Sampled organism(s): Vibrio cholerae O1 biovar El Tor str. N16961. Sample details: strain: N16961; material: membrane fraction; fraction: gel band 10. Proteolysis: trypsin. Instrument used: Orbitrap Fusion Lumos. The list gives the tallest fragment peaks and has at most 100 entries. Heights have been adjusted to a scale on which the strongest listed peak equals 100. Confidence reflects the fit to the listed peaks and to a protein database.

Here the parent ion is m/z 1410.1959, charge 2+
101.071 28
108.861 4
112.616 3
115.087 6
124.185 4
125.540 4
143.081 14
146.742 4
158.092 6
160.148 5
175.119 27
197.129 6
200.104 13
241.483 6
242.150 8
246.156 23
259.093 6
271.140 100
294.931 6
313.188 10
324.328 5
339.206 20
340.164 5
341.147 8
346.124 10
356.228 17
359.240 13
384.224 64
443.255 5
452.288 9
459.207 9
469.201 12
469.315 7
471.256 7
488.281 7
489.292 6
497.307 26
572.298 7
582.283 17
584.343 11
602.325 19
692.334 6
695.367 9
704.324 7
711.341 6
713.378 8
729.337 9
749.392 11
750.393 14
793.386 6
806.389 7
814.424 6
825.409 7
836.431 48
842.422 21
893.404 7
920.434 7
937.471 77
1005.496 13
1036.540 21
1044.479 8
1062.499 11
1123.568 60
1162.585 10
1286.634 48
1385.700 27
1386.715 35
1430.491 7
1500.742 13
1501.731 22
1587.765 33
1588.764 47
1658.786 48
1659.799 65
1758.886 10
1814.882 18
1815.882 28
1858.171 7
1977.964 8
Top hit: AAQILSEEYGVASDVYSVTSFNELAR
Reliability: 0.99
Formula: C124H191N31O44; Calculated monoisotopic mass: 2818.3661 Da; Mass error: +3.9 ppm; Intensity explained: 81%; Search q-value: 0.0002; From protein: Pyruvate dehydrogenase E1 component (VC_2414, Q9KPF4); Residues: 741-766
Marked peaks:
Imm-Q	101.071
a2	115.087
b2	143.081
y1-NH3	158.092
y1	175.119
AQ internal	200.104
QI internal	242.150
y2	246.156
EE internal	259.093
b3	271.140
AQI internal	313.188
SEE internal	346.124
a4	356.228
y3	359.240
b4	384.224
LSEE internal	459.207
a5	469.315
y4-NH3	471.256
y4	488.281
b5	497.307
b6	584.343
y5	602.325
b7-H2O	695.367
b7	713.378
y6	749.392
a8	814.424
b8-NH3	825.409
y7	836.431
b8	842.422
y8-NH3	920.434
y8	937.471
b9	1005.496
y9	1036.540
b10	1062.499
y10	1123.568
y11	1286.634
y12	1385.700
y12 isotope	1386.715
y13	1500.742
y14	1587.765
y14 isotope	1588.764
y15	1658.786
y15 isotope	1659.799
y17	1814.882
y17 isotope	1815.882
y18	1977.964